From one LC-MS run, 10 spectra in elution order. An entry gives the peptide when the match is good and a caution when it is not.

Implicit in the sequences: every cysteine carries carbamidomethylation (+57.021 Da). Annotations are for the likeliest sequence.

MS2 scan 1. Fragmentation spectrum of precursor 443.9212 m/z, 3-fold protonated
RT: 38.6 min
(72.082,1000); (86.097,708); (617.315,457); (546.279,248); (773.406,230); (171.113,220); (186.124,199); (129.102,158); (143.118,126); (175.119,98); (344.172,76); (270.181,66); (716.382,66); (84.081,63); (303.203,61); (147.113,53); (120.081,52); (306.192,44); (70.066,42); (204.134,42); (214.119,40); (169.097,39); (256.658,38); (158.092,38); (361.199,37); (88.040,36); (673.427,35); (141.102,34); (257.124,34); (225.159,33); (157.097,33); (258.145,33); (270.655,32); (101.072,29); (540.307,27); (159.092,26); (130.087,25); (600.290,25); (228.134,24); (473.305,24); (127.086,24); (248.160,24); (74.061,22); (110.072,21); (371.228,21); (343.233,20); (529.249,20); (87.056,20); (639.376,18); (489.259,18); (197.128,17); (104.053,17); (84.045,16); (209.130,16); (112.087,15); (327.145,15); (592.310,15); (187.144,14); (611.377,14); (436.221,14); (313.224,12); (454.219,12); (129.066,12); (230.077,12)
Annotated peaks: 72.082 -> Imm-V, 74.061 -> y(1)²⁺, 84.081 -> Imm-K-NH3, 104.053 -> Imm-M, 110.072 -> Imm-H, 112.087 -> Imm-R-NH3, 120.081 -> Imm-F, 129.102 -> y(1)-H2O, 130.087 -> y(1)-NH3, 147.113 -> y(1), 214.119 -> internal GVG, 248.160 -> y(2), 270.655 -> b(4)²⁺, 436.221 -> y(4), 540.307 -> b(4), 592.310 -> y(6), 611.377 -> a(5), 639.376 -> b(5)
Leading candidate: HRVFVVGVGMTK
Chance of being right: 0.80
Lower-ranked matches: RLTVTAAAGGAWR - 0.10
The evidence is split between these peptides.

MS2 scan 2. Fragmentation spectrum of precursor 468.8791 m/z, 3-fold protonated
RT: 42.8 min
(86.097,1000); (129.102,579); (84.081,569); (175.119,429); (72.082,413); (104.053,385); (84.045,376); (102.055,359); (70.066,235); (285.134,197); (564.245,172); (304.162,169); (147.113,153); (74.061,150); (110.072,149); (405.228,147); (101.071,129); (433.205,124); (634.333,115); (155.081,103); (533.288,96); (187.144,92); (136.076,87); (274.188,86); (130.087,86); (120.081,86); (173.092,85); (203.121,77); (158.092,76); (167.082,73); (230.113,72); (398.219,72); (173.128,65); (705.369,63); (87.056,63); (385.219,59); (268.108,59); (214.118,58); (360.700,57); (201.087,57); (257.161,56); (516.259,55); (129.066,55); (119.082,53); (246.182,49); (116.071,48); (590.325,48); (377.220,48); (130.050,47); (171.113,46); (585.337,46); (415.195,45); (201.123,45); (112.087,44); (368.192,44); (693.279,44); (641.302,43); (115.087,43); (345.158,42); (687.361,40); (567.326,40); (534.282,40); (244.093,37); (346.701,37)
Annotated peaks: 84.045 -> Imm-E-H2O, 86.097 -> Imm-L/I, 102.055 -> Imm-E, 104.053 -> Imm-M, 110.072 -> Imm-H, 112.087 -> Imm-R-NH3, 120.081 -> Imm-F, 158.092 -> y(1)-NH3, 175.119 -> y(1), 244.093 -> internal GGE, 285.134 -> b(2), 304.162 -> y(2), 398.219 -> b(3), 415.195 -> y(3)-H2O, 433.205 -> y(3), 564.245 -> y(4), 641.302 -> b(6)
Leading candidate: FHLGGEAEMEER
Chance of being right: 0.99
Cleavages seen: 7 of 11
Another precursor seems to contribute: KQQISLATQMVR (3+), giving 257.161 -> b(2), 274.188 -> y(2), 385.219 -> b(3), 405.228 -> y(3), 533.288 -> y(4), 585.337 -> b(5), 634.333 -> y(5), 705.369 -> y(6)

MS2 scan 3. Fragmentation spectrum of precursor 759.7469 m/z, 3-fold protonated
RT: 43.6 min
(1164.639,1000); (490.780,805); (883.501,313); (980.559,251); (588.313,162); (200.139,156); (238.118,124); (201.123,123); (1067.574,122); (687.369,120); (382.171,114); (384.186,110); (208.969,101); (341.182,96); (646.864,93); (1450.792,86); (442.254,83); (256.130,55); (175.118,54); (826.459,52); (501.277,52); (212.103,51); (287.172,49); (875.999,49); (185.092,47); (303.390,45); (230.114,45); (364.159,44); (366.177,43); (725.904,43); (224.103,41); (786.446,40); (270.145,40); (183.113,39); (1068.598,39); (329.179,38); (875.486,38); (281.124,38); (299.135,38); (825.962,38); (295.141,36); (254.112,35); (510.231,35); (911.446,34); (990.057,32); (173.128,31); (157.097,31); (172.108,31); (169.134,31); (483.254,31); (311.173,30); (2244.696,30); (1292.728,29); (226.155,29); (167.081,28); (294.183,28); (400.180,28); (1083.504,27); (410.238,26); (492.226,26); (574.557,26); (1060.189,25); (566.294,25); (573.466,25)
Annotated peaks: 157.097 -> internal PS-CO, 167.081 -> internal PS-H2O, 173.128 -> internal VT-CO, 175.118 -> y(1), 183.113 -> internal VT-H2O, 185.092 -> internal PS, 200.139 -> internal AK, 201.123 -> internal VT, 212.103 -> internal GPG, 224.103 -> b(3)-H2O, 226.155 -> internal KP, 230.114 -> internal TQ, 238.118 -> internal PGT-H2O, 256.130 -> internal PGT, 270.145 -> internal PTA, 281.124 -> b(4)-H2O, 287.172 -> internal SAK, 294.183 -> internal PPV, 299.135 -> b(4), 311.173 -> internal TQV-H2O, 329.179 -> internal TQV, 341.182 -> internal VSGP, 382.171 -> b(5)-H2O, 384.186 -> internal PGTQ, 400.180 -> b(5), 410.238 -> internal KPSP, 442.254 -> y(9)²⁺, 483.254 -> internal PGTQV, 490.780 -> y(10)²⁺, 501.277 -> y(5), 510.231 -> b(6)-H2O, 588.313 -> y(6), 646.864 -> y(13)²⁺, 687.369 -> y(7), 725.904 -> y(15)²⁺, 786.446 -> y(8), 825.962 -> y(17)²⁺, 826.459 -> y(17)²⁺ iso1, 875.486 -> y(18)²⁺, 883.501 -> y(9), 980.559 -> y(10), 990.057 -> y(20)²⁺, 1067.574 -> y(11), 1164.639 -> y(12), 1292.728 -> y(13), 1450.792 -> y(15)
Leading candidate: SGPGTQVTVSAKPSPPVVSGPTAR
Chance of being right: 0.98
Cleavages seen: 15 of 23

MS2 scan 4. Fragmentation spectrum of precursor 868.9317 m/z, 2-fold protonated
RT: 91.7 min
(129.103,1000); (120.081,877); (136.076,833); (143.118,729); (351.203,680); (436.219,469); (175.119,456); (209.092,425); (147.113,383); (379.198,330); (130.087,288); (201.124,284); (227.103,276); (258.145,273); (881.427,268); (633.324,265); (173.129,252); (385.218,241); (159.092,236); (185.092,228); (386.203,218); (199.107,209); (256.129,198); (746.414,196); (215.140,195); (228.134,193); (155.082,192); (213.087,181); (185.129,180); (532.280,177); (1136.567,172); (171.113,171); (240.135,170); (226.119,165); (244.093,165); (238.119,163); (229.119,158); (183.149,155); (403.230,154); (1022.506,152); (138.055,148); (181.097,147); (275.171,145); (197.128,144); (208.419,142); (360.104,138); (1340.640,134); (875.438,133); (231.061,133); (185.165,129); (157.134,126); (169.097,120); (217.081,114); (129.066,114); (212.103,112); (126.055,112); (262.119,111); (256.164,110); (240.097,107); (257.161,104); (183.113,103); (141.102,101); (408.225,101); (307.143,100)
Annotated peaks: 120.081 -> Imm-F, 129.103 -> y(1)-H2O, 130.087 -> y(1)-NH3, 147.113 -> y(1), 199.107 -> a(2), 209.092 -> b(2)-H2O, 227.103 -> b(2), 228.134 -> internal GLG, 256.129 -> a(3), 257.161 -> y(2)-H2O, 258.145 -> y(2)-NH3, 275.171 -> y(2), 379.198 -> b(4)-H2O, 385.218 -> y(3)-H2O, 386.203 -> y(3)-NH3, 403.230 -> y(3), 436.219 -> b(5)-H2O, 532.280 -> y(4), 633.324 -> y(5), 746.414 -> y(6), 875.438 -> y(7), 1022.506 -> y(8), 1136.567 -> y(9), 1340.640 -> y(11)
Leading candidate: EPGLGFNFELTEQQK
Chance of being right: 0.99
Cleavages seen: 11 of 14

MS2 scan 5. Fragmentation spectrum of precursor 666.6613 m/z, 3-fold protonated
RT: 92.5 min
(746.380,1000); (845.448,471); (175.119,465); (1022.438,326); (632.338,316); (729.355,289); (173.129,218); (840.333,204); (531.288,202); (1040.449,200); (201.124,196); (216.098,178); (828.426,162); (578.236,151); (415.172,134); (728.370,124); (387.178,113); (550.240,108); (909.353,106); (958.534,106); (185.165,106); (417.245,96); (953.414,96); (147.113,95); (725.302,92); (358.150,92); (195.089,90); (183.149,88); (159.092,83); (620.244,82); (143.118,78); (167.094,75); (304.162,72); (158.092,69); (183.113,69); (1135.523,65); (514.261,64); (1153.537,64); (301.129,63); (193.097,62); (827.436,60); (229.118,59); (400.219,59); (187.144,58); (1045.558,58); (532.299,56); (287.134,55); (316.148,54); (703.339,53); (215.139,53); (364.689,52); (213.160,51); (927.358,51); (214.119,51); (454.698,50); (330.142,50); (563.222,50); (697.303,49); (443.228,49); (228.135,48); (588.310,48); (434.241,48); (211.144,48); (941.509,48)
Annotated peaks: 158.092 -> y(1)-NH3, 167.094 -> internal GH-CO, 173.129 -> internal LS-CO, 175.119 -> y(1), 183.113 -> internal LS-H2O, 185.165 -> internal LV-CO, 193.097 -> a(2), 195.089 -> internal GH, 201.124 -> internal LS, 213.160 -> internal LV, 214.119 -> internal VN, 216.098 -> internal NT, 228.135 -> internal NL, 229.118 -> internal DL, 287.134 -> y(2)-NH3, 301.129 -> internal HY, 304.162 -> y(2), 316.148 -> internal DLS, 330.142 -> internal NTN, 358.150 -> internal YGH, 364.689 -> y(6)-H2O²⁺, 387.178 -> a(4), 400.219 -> y(3)-NH3, 415.172 -> b(4), 417.245 -> y(3), 443.228 -> internal NTNL, 514.261 -> y(4)-NH3, 531.288 -> y(4), 550.240 -> a(5), 563.222 -> internal HYFD, 578.236 -> b(5), 632.338 -> y(5), 725.302 -> b(6), 728.370 -> y(6)-H2O, 729.355 -> y(6)-NH3, 746.380 -> y(6), 827.436 -> y(7)-H2O, 828.426 -> y(7)-NH3, 840.333 -> b(7), 845.448 -> y(7), 941.509 -> y(8)-NH3, 953.414 -> b(8), 958.534 -> y(8), 1022.438 -> b(9)-H2O, 1040.449 -> b(9), 1045.558 -> y(9), 1135.523 -> b(10)-H2O, 1153.537 -> b(10)
Leading candidate: GYGHYFDLSLVNTNLER
Chance of being right: 0.99
Cleavages seen: 13 of 16

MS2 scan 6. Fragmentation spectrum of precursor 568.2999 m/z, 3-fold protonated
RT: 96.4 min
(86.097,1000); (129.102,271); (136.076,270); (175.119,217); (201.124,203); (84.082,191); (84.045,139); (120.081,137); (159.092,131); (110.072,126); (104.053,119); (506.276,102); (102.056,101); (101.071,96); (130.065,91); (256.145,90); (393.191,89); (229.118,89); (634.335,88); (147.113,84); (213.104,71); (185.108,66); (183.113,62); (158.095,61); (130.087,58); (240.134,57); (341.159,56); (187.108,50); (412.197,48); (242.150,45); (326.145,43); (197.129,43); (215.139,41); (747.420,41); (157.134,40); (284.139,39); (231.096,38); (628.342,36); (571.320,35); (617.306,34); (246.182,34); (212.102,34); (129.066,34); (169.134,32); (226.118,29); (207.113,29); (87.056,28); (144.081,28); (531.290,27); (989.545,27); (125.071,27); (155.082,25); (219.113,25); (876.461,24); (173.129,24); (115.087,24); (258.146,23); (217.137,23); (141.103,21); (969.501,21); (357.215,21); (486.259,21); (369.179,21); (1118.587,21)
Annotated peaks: 84.045 -> Imm-E-H2O, 84.082 -> Imm-K-NH3, 86.097 -> Imm-L/I, 101.071 -> Imm-Q, 102.056 -> Imm-E, 104.053 -> Imm-M, 158.095 -> y(1)-NH3, 175.119 -> y(1), 201.124 -> a(2), 229.118 -> b(2), 240.134 -> internal EK-H2O, 242.150 -> internal IQ, 258.146 -> internal EK, 357.215 -> internal VEK, 393.191 -> y(3), 486.259 -> internal VEKE, 506.276 -> y(4), 617.306 -> y(5)-NH3, 634.335 -> y(5), 747.420 -> y(6), 876.461 -> y(7), 989.545 -> y(8), 1118.587 -> y(9)
Leading candidate: LDVEKELEIQISMR
Chance of being right: 0.99
Cleavages seen: 9 of 13

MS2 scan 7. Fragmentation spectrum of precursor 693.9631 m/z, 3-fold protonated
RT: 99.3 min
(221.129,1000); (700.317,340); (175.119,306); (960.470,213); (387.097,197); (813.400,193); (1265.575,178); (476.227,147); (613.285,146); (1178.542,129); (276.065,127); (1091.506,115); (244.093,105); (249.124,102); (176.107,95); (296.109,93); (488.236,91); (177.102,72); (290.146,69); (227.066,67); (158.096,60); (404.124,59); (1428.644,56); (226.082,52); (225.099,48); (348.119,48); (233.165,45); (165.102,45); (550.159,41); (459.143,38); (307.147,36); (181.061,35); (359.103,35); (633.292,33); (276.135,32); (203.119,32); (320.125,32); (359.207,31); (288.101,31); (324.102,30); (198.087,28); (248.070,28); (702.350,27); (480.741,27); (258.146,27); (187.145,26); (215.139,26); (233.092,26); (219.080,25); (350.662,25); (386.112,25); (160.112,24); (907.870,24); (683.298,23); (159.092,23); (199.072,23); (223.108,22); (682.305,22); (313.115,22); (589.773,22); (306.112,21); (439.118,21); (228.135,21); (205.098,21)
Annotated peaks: 159.092 -> Imm-W, 175.119 -> y(1), 219.080 -> internal SM, 221.129 -> a(2), 225.099 -> internal SH, 244.093 -> internal QD, 248.070 -> internal DC-CO, 249.124 -> b(2), 276.065 -> internal DC, 276.135 -> internal FQ, 288.101 -> internal SSM-H2O, 290.146 -> y(2), 296.109 -> internal CY-CO, 306.112 -> internal SSM, 307.147 -> y(4)²⁺, 324.102 -> internal CY, 350.662 -> y(5)²⁺, 404.124 -> internal QDC, 476.227 -> y(3), 480.741 -> y(7)²⁺, 589.773 -> y(9)²⁺, 613.285 -> y(4), 633.292 -> y(10)²⁺, 682.305 -> y(5)-H2O, 700.317 -> y(5), 813.400 -> y(6), 907.870 -> y(14)-NH3²⁺, 960.470 -> y(7), 1091.506 -> y(8), 1178.542 -> y(9), 1265.575 -> y(10), 1428.644 -> y(11)
Leading candidate: TFQDCYSSMFLSHWDR
Chance of being right: 0.99
Cleavages seen: 12 of 15

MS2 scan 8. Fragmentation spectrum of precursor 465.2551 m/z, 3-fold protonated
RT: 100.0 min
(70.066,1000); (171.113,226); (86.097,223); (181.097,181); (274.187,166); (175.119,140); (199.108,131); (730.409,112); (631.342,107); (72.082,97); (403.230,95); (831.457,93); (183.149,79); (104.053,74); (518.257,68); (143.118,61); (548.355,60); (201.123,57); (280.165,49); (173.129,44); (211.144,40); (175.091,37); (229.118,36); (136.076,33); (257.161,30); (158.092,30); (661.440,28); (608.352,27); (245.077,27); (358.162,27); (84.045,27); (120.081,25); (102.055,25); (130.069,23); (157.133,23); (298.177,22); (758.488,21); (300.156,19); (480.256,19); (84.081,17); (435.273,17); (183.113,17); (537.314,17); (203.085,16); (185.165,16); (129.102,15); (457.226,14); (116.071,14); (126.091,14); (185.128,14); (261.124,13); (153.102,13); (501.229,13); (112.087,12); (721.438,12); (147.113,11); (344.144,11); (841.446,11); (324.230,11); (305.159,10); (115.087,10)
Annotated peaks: 84.045 -> Imm-E-H2O, 84.081 -> Imm-K-NH3, 86.097 -> Imm-L/I, 102.055 -> Imm-E, 104.053 -> Imm-M, 112.087 -> Imm-R-NH3, 129.102 -> y(1)-H2O, 136.076 -> Imm-Y, 147.113 -> y(1), 175.091 -> a(2), 203.085 -> b(2), 537.314 -> y(4), 608.352 -> y(5), 721.438 -> y(6)
Leading candidate: MALDIEIAAYRK
Chance of being right: 0.90
Cleavages seen: 5 of 11
Another precursor seems to contribute: GLPLLIFR (2+), giving 171.113 -> b(2), 175.119 -> y(1), 435.273 -> y(3), 548.355 -> y(4), 661.440 -> y(5), 758.488 -> y(6)

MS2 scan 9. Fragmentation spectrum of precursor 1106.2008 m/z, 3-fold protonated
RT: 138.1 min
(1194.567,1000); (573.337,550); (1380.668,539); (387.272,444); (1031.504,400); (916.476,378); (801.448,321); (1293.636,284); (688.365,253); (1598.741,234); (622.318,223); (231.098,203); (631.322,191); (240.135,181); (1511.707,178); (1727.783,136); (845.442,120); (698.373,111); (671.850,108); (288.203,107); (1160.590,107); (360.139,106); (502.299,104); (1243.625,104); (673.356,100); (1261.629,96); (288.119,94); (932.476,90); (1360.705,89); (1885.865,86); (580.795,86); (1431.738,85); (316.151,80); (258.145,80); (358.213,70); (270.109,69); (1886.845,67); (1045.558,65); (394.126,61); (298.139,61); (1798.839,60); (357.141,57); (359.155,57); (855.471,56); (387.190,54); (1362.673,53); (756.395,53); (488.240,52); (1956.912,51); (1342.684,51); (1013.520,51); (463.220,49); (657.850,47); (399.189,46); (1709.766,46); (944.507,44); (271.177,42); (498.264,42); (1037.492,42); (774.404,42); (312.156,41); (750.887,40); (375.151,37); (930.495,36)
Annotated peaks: 231.098 -> b(2), 240.135 -> internal EK-H2O, 258.145 -> internal EK, 270.109 -> internal SAE-H2O, 271.177 -> y(2)-NH3, 288.119 -> internal SAE, 288.203 -> y(2), 298.139 -> internal SLD-H2O, 316.151 -> internal SLD, 358.213 -> internal PIF, 359.155 -> internal ASAE, 360.139 -> b(3), 375.151 -> internal SAES, 387.190 -> internal EEK, 387.272 -> y(3), 394.126 -> internal YDD, 463.220 -> internal FSLD, 488.240 -> b(4), 502.299 -> y(4), 573.337 -> y(5), 580.795 -> b(10)²⁺, 622.318 -> b(11)-H2O²⁺, 631.322 -> b(11)²⁺, 671.850 -> b(12)-H2O²⁺, 673.356 -> internal PIFSLD, 688.365 -> y(6), 698.373 -> b(6), 750.887 -> b(14)-H2O²⁺, 801.448 -> y(7), 845.442 -> b(7), 916.476 -> y(8), 932.476 -> b(8), 1031.504 -> y(9), 1045.558 -> b(9), 1160.590 -> b(10), 1194.567 -> y(10), 1243.625 -> b(11)-H2O, 1261.629 -> b(11), 1293.636 -> y(11), 1342.684 -> b(12)-H2O, 1360.705 -> b(12), 1380.668 -> y(12), 1431.738 -> b(13), 1511.707 -> y(13), 1598.741 -> y(14), 1709.766 -> y(15)-H2O, 1727.783 -> y(15), 1885.865 -> y(17)
Leading candidate: TEEKPIFSLDTVASAESMSVYDDIDADVLR
Chance of being right: 0.99
Cleavages seen: 25 of 29

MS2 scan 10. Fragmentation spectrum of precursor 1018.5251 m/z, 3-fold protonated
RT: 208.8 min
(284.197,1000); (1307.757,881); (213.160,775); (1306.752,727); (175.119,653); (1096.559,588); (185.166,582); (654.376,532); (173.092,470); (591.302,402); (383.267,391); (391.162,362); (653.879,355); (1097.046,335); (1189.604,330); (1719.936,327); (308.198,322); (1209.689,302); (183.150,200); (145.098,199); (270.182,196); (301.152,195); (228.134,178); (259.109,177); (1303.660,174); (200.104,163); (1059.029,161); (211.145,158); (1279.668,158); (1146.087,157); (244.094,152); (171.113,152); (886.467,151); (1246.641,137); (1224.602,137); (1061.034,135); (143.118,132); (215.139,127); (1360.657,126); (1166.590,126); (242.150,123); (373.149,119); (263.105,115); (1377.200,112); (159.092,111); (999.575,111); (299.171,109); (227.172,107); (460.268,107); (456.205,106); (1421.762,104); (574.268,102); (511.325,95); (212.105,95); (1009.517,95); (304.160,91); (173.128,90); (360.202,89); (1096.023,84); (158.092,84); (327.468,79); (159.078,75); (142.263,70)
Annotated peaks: 145.098 -> a(2), 158.092 -> y(1)-NH3, 173.092 -> b(2), 175.119 -> y(1), 284.197 -> internal AVL, 301.152 -> b(3), 304.160 -> y(2), 391.162 -> internal QFD, 460.268 -> y(3), 574.268 -> y(4)-NH3, 591.302 -> y(4), 1061.034 -> y(19)²⁺, 1096.559 -> y(20)²⁺, 1146.087 -> y(21)²⁺, 1189.604 -> y(22)²⁺, 1303.660 -> y(24)²⁺, 1360.657 -> y(12)-NH3, 1377.200 -> y(25)²⁺
Leading candidate: TAQFDISVASEIMAVLALTGSLEDMRER
Chance of being right: 0.90
Cleavages seen: 11 of 27

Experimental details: Sample from Felis catus. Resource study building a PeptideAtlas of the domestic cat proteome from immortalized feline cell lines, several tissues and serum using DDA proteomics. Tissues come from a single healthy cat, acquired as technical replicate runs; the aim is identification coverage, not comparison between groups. Sample details: material: brain tissue; health: healthy. Enzyme: trypsin. Spectra were acquired by HCD fragmentation; the instrument was Q Exactive HF.